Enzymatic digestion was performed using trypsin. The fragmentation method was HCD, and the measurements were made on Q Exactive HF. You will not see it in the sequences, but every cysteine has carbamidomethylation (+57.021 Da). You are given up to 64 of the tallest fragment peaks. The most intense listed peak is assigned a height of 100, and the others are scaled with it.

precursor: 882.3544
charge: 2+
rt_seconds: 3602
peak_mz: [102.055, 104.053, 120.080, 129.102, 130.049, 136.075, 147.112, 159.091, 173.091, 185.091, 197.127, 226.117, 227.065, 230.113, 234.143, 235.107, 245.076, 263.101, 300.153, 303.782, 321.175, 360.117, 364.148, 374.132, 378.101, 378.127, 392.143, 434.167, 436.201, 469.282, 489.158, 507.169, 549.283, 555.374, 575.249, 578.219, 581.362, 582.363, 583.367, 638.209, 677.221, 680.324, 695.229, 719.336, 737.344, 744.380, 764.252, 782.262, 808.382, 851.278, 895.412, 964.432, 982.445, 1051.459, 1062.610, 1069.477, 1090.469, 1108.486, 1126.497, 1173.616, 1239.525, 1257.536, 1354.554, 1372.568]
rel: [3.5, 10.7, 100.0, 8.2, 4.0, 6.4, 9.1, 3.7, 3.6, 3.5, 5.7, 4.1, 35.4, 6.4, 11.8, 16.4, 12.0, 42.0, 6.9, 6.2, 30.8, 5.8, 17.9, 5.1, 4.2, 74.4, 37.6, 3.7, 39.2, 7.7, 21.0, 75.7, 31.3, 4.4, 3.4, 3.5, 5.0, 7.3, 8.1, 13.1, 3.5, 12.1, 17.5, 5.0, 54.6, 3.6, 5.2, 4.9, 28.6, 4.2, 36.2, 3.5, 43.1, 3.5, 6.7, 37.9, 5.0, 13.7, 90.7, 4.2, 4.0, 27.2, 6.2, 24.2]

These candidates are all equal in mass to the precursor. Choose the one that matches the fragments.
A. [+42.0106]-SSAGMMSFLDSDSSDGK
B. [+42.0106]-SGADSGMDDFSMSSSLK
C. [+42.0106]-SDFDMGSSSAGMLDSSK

C, which is [+42.0106]-SDFDMGSSSAGMLDSSK.

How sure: 0.99
Fragment assignments: 147.112 [y1+ +K]; 234.143 [y2+ +S]; 321.175 [y3+ +S]; 436.201 [y4+ +D]; 549.283 [y5+ +L]; 680.324 [y6+ +M]; 737.344 [y7+ +G]; 808.382 [y8+ +A]; 895.412 [y9+ +S]; 982.445 [y10+ +S]; 1069.477 [y11+ +S]; 1126.497 [y12+ +G]; 1257.536 [y13+ +M]; 1372.568 [y14+ +D]; 130.049 [b1+ +[+42.0106]-S]; 245.076 [b2+ +D]; 392.143 [b3+ +F]; 507.169 [b4+ +D]; 638.209 [b5+ +M]; 695.229 [b6+ +G]; 782.262 [b7+ +S]; 129.102 [y1-H2O+]; 719.336 [y7-H2O+]; 964.432 [y10-H2O+]; 1051.459 [y11-H2O+]; 1108.486 [y12-H2O+]; 1239.525 [y13-H2O+]; 1354.554 [y14-H2O+]; 227.065 [b2-H2O+]; 374.132 [b3-H2O+]; 489.158 [b4-H2O+]; 677.221 [b6-H2O+]; 764.252 [b7-H2O+]; 851.278 [b8-H2O+]; 102.055 [a1+]; 364.148 [a3+]; 235.107 [int. DF-CO]; 263.101 [int. DF]; 378.127 [int. DFD]; 104.053 [imm M]; 120.080 [imm F]